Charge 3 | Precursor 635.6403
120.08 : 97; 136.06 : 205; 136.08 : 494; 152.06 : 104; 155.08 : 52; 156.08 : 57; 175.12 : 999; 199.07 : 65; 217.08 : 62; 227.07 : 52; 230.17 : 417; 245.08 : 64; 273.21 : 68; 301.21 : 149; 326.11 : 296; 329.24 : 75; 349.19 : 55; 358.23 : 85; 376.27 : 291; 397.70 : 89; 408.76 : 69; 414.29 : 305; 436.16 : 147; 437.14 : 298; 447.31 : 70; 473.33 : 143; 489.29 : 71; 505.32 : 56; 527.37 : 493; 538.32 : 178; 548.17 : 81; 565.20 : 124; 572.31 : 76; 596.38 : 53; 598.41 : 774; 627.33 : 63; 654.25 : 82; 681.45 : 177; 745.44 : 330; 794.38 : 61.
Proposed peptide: (tmt)-ALLAM(ox)YTNQAEQC(triox)R, 90%
Modifications: a TMT 6/10/11-plex tag on the N-terminus, oxidation on M5 and trioxidation on C13 | Chemical formula: C75[13C]4H130N21[15N]O28S2 | Calculated mass: 1903.8971 Da | Error: +1.0 ppm | Intensity explained: 69%
What each peak is: 175.12 [y1]; 326.11 [y2]; 654.25 [y5]; 301.21 [b1]; 414.29 [b2]; 527.37 [b3]; 598.41 [b4]; 745.44 [b5]; 436.16 [y3-H2O]; 437.14 [y3-NH3]; 565.20 [y4-H2O]; 681.45 [b5-CH4SO]; 273.21 [a1]; 136.08 [Y immonium]; 230.17 [cleaved tag]

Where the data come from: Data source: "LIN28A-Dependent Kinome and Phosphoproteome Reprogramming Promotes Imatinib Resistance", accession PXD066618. The analysed material came from Homo sapiens. The sample: material: cells; medium: IMDM with GlutaMAX and 10% fetal bovine serum; extract: pSer/pThr phosphopeptides (Ti4+-IMAC). The protease used was trypsin. Mass spectrometer: Q Exactive Plus. Fragmentation method: HCD.